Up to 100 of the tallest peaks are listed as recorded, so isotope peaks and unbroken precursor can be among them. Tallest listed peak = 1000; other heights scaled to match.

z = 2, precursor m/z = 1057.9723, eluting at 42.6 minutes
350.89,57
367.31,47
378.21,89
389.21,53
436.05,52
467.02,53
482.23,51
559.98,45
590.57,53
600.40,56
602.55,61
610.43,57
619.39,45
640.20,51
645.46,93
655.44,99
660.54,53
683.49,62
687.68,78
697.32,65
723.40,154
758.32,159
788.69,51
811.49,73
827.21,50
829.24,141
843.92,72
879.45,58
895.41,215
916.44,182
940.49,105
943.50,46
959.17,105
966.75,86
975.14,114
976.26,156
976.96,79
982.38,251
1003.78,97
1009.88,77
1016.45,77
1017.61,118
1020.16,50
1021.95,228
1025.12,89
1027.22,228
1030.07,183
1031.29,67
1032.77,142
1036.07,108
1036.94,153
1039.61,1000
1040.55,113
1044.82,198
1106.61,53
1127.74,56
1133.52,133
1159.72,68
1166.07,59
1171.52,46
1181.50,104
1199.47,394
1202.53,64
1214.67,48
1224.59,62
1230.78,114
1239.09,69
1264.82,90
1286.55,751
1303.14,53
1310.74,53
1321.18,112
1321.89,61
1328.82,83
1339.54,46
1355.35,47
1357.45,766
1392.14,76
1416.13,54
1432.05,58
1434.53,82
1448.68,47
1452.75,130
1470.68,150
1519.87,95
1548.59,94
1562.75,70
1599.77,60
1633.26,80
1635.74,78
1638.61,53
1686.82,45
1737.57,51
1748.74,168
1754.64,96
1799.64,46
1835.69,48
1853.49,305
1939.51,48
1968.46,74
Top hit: GPVIDYLASC(cam)GSGDC(cam)TTVDK (almost certain)
Mods: carbamidomethylation on C10 and carbamidomethylation on C15
Formula: C87H139N23O34S2
Mass error: +0.2 ppm
Explained intensity: 50%
Bond coverage: 12 of 19
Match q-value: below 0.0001
Observed mass: 2113.930 Da
Labelled peaks: 723.40 -> y(6), 895.41 -> y(8), 982.38 -> y(9), 1039.61 -> y(10), 1199.47 -> y(11), 600.40 -> y(11)^2+, 1286.55 -> y(12), 1357.45 -> y(13), 1470.68 -> y(14), 1748.74 -> y(16), 367.31 -> b(4), 482.23 -> b(5), 645.46 -> b(6), 758.32 -> b(7), 829.24 -> b(8), 916.44 -> b(9), 1133.52 -> b(11), 1754.64 -> b(17), 1853.49 -> b(18), 1181.50 -> y(11)-18, 1339.54 -> y(13)-18, 1452.75 -> y(14)-18, 811.49 -> b(8)-18, 1202.53 -> b(12)-18, 1635.74 -> b(16)-18, 1835.69 -> b(18)-18, 1040.55 -> y(10) isotope

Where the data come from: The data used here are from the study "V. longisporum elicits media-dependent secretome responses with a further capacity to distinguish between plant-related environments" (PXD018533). The material is from Verticillium longisporum. Sample conditions: strain: Vl43; material: culture supernatant (exoproteome); medium: simulated xylem medium; time: 4 days in test medium after 4 days pre-culture. The proteins underwent trypsin digestion. The peptide ions were fragmented by CID; the mass spectrometer was LTQ Orbitrap Velos. MS2 resolution: low (0.5 m/z tolerance).